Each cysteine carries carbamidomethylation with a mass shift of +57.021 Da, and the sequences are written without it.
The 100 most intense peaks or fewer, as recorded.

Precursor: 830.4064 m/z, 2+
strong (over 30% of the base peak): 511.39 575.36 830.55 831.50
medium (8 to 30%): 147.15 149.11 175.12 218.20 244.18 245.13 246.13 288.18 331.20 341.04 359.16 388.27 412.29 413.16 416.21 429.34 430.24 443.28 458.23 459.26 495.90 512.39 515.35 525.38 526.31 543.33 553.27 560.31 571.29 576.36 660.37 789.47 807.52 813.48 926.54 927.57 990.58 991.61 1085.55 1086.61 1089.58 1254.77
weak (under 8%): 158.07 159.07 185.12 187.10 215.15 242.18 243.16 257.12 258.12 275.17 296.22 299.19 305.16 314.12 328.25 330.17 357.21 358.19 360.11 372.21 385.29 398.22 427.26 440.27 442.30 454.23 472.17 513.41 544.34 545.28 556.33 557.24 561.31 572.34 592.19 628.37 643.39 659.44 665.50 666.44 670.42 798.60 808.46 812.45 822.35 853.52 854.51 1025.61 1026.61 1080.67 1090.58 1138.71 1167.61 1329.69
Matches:
- AGDDVLVHYDPM[Oxidation]IAK	firm
Chemical formula: C73H114N18O24S | Calculated mass: 1658.7974 Da | Matched intensity: 35% | Bond coverage: 10 of 14 | Source protein: 3-methylcrotonyl-CoA carboxylase, putative (Tb08.10K10.840, Q57YQ4) | Location: 395-409 | Precursor neutral mass: 1658.798 Da | Order taken from the database: A1-D3, Y9-D10, P11-M12
Peak identities:
  575.36 y5
  359.16 b4
  571.29 b6
  458.23 b5
  218.20 y2
  430.24 a5
  1085.55 b10
  147.15 y1
  990.58 y8
  1086.61 b10 M+1
  991.61 y8 M+1
  331.20 y3 or a4
  576.36 y5 M+1
  807.52 b8
  543.33 a6
  1089.58 y9
  244.18 b3
  553.27 b6-H2O
  495.90 y8²⁺
  789.47 b8-H2O
  572.34 b6 M+1
  853.52 y7
  670.42 b7
  440.27 b5-H2O
  808.46 b8 M+1
  360.11 b4 M+1
  427.26 y7²⁺
  545.28 y9²⁺
  1329.69 b12
  1090.58 y9 M+1

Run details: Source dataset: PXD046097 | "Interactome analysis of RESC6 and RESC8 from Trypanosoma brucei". The specimen is from Trypanosoma brucei. The sample: strain: procyclic form 29-13; material: mitochondrial extract; extract: streptavidin pulldown of biotinylated proteins; genotype: RESC6-TurboID, RESC14 RNAi. The protein sample was treated with trypsin for digestion. How were the spectra acquired? On Orbitrap Fusion Lumos, using HCD. Fragment masses are of low resolution, good to about 0.5 m/z.